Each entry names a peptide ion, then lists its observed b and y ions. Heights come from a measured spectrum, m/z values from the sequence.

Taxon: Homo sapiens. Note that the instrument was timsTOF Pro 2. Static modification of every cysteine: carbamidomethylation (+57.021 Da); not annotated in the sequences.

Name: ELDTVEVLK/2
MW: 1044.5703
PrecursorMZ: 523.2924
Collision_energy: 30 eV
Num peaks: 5
359.265 47 y3+
488.308 100 y4+
587.376 93 y5+
688.424 56 y6+
803.451 66 y7+

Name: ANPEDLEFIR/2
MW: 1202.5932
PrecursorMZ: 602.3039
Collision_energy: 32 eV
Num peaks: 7
435.271 100 y3+
527.210 51 b5+
564.314 88 y4+
677.398 14 y5+
792.425 55 y6+
921.468 54 y7+
1018.520 14 y8+

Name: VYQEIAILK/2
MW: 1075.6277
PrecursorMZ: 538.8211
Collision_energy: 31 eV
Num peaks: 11
260.197 26 y2+
263.139 53 b2+
373.281 84 y3+
391.198 73 b3+
444.318 100 y4+
520.240 54 b4+
557.402 71 y5+
686.445 85 y6+
814.503 62 y7+
817.445 26 b7+
977.567 38 y8+

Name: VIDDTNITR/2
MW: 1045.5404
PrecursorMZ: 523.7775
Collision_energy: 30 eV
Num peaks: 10
213.160 27 b2+
328.187 22 b3+
389.251 11 y3+
443.214 5 b4+
503.294 11 y4+
604.341 57 y5+
658.304 11 b6+
719.368 26 y6+
834.395 100 y7+
947.479 27 y8+

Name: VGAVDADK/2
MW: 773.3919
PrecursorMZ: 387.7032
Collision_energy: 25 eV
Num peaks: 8
228.134 8 b3+
262.140 14 y2+
333.177 17 y3+
442.230 8 b5+
448.204 25 y4+
547.272 20 y5+
618.309 19 y6+
675.331 100 y7+

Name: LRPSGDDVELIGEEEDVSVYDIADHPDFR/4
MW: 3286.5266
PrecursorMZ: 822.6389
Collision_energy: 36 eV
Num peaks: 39
270.192 35 b2+
322.187 24 y2+
371.180 28 b7++
420.714 40 b8++
429.199 30 y7++
485.235 59 b9++
485.741 52 y8++
534.267 27 y4+
541.777 100 b10++
543.254 19 y9++
598.320 39 b11++
624.786 28 y10++
626.830 18 b12++
671.326 21 y5+
674.320 16 y11++
691.352 26 b13++
717.836 24 y12++
741.353 29 b7+
767.370 28 y13++
786.353 20 y6+
820.394 24 b15++
824.884 28 y14++
840.421 39 b8+
857.390 14 y7+
877.908 22 b16++
889.405 11 y15++
953.926 44 y16++
969.464 32 b9+
970.474 34 y8+
1018.448 36 y17++
1046.958 29 y18++
1082.548 6 b10+
1085.501 16 y9+
1103.500 28 y19++
1160.042 11 y20++
1195.632 6 b11+
1248.564 6 y10+
1252.653 6 b12+
1331.611 29 y23++

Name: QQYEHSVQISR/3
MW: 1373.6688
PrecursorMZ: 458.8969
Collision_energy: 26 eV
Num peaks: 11
262.151 22 y2+
375.235 49 y3+
413.730 100 y7++
478.251 18 y8++
503.294 34 y4+
549.230 6 b4+
559.783 26 y9++
602.362 50 y5+
623.812 19 y10++
689.394 58 y6+
826.453 31 y7+

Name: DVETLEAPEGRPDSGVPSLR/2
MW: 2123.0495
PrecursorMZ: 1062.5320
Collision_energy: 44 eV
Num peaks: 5
344.145 60 b3+
472.288 42 y4+
558.277 100 b5+
715.410 21 y7+
758.357 49 b7+